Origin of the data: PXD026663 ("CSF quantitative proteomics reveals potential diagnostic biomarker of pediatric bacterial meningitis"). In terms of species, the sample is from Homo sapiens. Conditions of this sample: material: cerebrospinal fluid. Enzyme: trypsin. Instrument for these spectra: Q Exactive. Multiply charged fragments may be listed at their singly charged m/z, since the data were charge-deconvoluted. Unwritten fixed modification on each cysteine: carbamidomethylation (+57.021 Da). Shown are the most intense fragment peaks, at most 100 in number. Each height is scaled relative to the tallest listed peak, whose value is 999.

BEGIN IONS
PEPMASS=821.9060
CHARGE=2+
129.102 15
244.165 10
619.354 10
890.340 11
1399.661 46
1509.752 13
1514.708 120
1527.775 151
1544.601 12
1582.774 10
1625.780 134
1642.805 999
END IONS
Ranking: {"DNSVHWERPQKPK plus a sodium ion in place of a proton (+21.982 Da), site not determined": "40%", "anything else": "60%"}
Identified fragments: 1642.805 [precursor] | 1527.775 [y12] | 1399.661 [b11] | 129.102 [y1-H2O] | 1509.752 [y12-H2O] | 890.340 [b7] | 244.165 [y2]